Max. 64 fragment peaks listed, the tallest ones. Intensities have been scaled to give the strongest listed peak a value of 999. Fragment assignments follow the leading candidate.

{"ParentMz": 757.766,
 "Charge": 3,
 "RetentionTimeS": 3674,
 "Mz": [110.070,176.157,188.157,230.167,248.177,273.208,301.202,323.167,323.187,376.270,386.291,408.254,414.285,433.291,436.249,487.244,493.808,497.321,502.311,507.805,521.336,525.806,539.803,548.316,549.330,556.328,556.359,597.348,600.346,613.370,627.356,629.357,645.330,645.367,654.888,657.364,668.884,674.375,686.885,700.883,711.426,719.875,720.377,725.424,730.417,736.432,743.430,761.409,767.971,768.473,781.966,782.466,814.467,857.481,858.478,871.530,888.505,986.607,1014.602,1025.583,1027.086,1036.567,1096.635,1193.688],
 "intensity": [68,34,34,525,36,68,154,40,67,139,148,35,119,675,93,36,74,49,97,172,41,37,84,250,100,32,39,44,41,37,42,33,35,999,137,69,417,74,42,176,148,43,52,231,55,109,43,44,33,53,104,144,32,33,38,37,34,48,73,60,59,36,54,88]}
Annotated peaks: 376.270 y1 | 433.291 y2 | 548.316 y3 | 645.367 y4 | 323.187 y4(2+) | 871.530 y6 | 1096.635 y8 | 1193.688 y9 | 597.348 y9(2+) | 301.202 b1 | 414.285 b2 | 539.803 b5(2+) | 700.883 b8(2+) | 627.356 y4-18 | 497.321 b3-64 | 1014.602 b5-64 | 273.208 a1 | 386.291 a2 | 736.432 precursor-64(3+) | 323.167 internal-PPQ | 436.249 internal-PPQL | 549.330 internal-PPQLI | 230.167 whole tag
Match: (tmt)-AIM(ox)C(cam)K(tmt)PPQLIPN(deam)GK(tmt) - 0.99
Modifications: a TMT 6/10/11-plex tag on the N-terminus, oxidation on M3, carbamidomethylation on C4, a TMT 6/10/11-plex tag on K5, deamidation on N12 and a TMT 6/10/11-plex tag on K14
Cleavages seen: 9 of 13
Source protein: CUB and Sushi multiple domains 2 (Csmd2, V9GX34)
Location: 3133-3146
Observed mass: 2270.276 Da
Residues whose order the peaks leave open: M3-K5, P7-Q8

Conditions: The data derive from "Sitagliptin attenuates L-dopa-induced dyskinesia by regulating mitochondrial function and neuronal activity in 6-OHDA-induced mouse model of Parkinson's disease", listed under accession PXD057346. Sample: Mus musculus. Sample details: run type: fraction series; material: striatum; mixed conditions: vehicle + L-dopa and sitagliptin + L-dopa; fraction: fraction 01. Enzyme: trypsin. Note that the data were acquired on Orbitrap Exploris 240 with HCD fragmentation.